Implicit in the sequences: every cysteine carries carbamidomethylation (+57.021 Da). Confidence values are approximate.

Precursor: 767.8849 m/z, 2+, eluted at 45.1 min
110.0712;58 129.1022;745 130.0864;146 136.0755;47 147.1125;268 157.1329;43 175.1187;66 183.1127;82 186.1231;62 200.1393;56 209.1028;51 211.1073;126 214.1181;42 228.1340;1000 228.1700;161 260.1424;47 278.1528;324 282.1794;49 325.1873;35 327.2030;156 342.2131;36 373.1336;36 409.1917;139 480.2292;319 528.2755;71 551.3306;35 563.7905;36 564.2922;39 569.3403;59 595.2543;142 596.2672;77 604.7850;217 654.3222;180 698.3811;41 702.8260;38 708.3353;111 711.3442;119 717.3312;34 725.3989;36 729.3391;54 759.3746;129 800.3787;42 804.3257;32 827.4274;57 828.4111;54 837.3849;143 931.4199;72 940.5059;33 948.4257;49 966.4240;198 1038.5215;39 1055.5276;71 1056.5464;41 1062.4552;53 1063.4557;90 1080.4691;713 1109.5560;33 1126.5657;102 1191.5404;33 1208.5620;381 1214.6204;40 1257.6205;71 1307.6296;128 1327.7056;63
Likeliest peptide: LNVKNEELDAMMK
Estimated probability: 99%
Next best: -
Chemical formula: C64H111N17O22S2 | Calculated mass: 1533.7531 Da | Error: +1.4 ppm | Intensity explained: 89% | Backbone bonds with an ion: 12 of 12 | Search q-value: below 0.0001
Assignments: 129.10 y1-H2O; 130.09 y1-NH3; 147.11 y1; 186.12 int. NV-CO; 200.14 a2; 211.11 b2-NH3; 214.12 int. NV; 228.13 b2; 228.17 int. VK; 260.14 y2-H2O; 278.15 y2; 327.20 b3; 342.21 int. NVK; 373.13 int. NEE; 409.19 y3; 480.23 y4; 528.28 b9^2; 551.33 b5-H2O; 563.79 b10^2; 564.29 b10^2 isotope; 569.34 b5; 595.25 y5; 596.27 y10-NH3^2; 604.79 y10^2; 654.32 y11^2; 698.38 b6; 702.83 y12-NH3^2; 708.34 y6; 711.34 y12^2; 759.37 precursor-NH3^2; 827.43 b7; 837.38 y7; 940.51 b8; 948.43 y8-H2O; 966.42 y8; 1038.52 b9-NH3; 1055.53 b9; 1062.46 y9-H2O; 1063.46 y9-NH3; 1080.47 y9; 1109.56 b10-NH3; 1126.57 b10; 1191.54 y10-NH3; 1208.56 y10; 1257.62 b11; 1307.63 y11

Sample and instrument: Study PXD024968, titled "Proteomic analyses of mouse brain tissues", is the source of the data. The sample under study is from Mus musculus. Tissue proteins run briefly into an SDS-PAGE gel, single band excised, trypsin digested; label-free shotgun LC-MS/MS on a Q Exactive HF; Mascot search against mouse SwissProt. The proteins had been digested by trypsin. Instrument = Q Exactive HF; fragmentation = HCD.